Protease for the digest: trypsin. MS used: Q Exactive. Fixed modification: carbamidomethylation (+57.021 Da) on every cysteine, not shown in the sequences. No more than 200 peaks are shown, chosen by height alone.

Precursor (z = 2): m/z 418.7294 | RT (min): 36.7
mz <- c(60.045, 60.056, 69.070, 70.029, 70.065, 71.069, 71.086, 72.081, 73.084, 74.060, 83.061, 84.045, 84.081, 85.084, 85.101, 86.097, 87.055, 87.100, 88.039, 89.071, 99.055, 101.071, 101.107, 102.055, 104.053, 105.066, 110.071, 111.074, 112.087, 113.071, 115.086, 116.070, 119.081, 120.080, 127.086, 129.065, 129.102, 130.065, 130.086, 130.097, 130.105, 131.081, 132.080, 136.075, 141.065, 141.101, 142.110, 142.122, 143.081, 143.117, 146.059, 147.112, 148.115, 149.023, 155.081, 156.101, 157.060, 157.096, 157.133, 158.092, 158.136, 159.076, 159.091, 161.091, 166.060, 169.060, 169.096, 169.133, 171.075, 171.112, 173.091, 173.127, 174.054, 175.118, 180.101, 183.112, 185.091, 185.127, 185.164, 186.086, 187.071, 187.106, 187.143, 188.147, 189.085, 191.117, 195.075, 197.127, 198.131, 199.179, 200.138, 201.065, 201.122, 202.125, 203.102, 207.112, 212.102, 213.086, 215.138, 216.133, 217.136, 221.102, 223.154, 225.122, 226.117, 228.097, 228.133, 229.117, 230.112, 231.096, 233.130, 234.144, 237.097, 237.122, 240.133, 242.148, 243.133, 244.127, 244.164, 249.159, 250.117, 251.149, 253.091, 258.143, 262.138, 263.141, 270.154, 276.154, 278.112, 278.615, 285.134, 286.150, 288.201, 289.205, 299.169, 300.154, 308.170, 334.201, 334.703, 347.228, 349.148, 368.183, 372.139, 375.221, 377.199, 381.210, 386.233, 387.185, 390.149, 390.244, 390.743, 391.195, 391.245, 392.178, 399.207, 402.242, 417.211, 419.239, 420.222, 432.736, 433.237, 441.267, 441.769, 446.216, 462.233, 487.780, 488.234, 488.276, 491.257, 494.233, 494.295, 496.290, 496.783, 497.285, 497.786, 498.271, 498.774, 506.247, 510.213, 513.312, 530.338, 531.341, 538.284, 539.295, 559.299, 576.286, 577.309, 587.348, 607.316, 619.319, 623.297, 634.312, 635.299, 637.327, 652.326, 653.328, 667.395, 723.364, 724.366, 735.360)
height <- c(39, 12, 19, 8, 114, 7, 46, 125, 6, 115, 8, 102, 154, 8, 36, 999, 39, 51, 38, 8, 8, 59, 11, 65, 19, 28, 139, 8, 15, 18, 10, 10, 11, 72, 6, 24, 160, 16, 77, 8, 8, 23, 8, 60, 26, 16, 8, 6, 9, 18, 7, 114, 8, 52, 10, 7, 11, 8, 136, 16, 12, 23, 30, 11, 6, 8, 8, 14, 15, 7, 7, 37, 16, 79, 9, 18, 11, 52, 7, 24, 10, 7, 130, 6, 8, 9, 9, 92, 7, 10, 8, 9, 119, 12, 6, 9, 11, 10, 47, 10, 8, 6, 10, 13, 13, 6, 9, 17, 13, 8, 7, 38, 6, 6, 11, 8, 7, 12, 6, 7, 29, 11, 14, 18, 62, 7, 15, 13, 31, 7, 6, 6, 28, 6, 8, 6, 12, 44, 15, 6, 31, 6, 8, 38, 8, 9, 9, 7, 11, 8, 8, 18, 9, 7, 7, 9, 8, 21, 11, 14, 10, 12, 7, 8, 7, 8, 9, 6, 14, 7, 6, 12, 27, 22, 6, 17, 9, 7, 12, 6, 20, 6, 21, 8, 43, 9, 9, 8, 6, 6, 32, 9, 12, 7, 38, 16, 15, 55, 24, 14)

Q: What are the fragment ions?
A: y1 at 147.112, y2 at 262.138, y3 at 375.221, y4 at 538.284, y5 at 652.326, y6 at 723.364, b2 at 185.127, b3 at 299.169, b4 at 462.233, y1-H2O at 129.102, y1-NH3 at 130.086, y2-H2O at 244.127, y5-H2O at 634.312, y5-NH3 at 635.299, a2 at 157.133, internal ANY at 349.148, internal NYL at 391.195, internal YLD at 392.178, imm(K-NH3) at 84.081, imm(L/I) at 86.097, imm(N) at 87.055, imm(D) at 88.039, imm(K) at 101.107, imm(Y) at 136.075, imm(K-NH3) isotope at 85.084, imm(L/I) isotope at 87.100, y1 isotope at 148.115, a2 isotope at 158.136, y2 isotope at 263.141, y5 isotope at 653.328, y6 isotope at 724.366

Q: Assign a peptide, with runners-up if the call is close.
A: LANYLDK
Match confidence: high, 99%

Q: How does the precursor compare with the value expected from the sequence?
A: The m/z should be 418.7293 in theory, so the error is +0.3 ppm.